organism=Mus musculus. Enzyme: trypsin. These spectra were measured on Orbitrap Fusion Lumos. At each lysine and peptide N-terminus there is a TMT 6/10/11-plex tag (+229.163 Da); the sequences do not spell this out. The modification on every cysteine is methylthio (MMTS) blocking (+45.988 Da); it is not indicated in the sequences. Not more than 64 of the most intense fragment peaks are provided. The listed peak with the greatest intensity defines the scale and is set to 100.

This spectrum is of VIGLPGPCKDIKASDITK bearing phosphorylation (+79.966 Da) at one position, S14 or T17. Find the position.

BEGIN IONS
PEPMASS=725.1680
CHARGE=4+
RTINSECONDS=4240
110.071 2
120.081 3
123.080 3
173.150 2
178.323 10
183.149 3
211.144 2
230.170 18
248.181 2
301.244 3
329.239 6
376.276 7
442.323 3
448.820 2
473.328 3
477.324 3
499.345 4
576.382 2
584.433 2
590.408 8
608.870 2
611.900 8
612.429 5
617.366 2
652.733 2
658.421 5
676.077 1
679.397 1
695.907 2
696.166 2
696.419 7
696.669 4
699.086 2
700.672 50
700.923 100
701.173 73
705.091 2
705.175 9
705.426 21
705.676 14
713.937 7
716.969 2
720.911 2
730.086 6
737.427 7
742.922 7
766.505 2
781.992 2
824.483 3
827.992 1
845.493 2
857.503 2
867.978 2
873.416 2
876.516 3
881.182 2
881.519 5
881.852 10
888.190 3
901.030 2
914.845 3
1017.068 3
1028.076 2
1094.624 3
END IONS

The site is S14, and the peptide is written VIGLPGPCKDIKAS[Phospho]DITK. y2 at 477.324 and y3 at 590.408 can be matched with the modification on S14, but not with it on T17.

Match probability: 99%
Marked peaks: 230.170 whole tag | 301.244 a1 | 329.239 b1 | 376.276 y1 | 442.323 b2 | 477.324 y2 | 499.345 b3 | 584.433 a4 | 590.408 y3 | 612.429 b4 | 658.421 y8-98(2+) | 676.077 b13(3+) | 700.672 prec-98(4+) | 700.923 prec-98(4+) 13C | 701.173 prec-98(4+) 13C2 | 720.911 prec-17(4+) | 742.922 b10(2+) | 766.505 b6 | 845.493 y6-98 | 873.416 internal-PGPCKD | 1094.624 y14-98(2+)